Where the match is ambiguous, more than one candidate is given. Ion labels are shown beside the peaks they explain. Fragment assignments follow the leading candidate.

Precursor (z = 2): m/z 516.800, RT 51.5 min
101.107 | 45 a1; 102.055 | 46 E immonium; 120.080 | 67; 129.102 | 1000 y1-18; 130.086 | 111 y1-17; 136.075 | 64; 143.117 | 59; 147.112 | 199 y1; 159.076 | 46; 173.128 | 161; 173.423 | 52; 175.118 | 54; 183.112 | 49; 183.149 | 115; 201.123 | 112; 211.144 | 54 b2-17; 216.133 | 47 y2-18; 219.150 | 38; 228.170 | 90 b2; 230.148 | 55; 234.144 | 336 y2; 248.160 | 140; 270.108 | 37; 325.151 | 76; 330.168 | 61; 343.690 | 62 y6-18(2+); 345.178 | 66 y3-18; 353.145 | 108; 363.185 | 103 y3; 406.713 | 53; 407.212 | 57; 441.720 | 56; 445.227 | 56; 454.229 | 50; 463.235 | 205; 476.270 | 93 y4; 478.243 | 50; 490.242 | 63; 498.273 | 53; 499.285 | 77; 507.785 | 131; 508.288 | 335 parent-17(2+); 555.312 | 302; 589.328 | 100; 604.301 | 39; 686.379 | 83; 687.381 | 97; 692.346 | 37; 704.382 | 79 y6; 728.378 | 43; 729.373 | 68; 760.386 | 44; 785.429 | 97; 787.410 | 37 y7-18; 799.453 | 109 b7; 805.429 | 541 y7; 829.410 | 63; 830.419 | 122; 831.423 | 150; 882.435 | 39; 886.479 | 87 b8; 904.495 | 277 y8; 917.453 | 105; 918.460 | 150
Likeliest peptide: KVTDIIESK
Estimated probability: 0.99
Modifications: none
Matched intensity: 50%
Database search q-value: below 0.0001
Source protein: 3-deoxy-7-phosphoheptulonate synthase (aroF, C0D8T0)
Position in protein: 16-24
Organism: [Clostridium] asparagiforme
Residues whose order the peaks leave open: D4-I5

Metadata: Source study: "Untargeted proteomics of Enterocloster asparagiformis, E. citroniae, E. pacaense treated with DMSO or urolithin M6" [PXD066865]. Experimental condition: material: cell lysate; treatment: vehicle (DMSO); time: 4 h. enzyme=trypsin. The measurements were made on Orbitrap Fusion.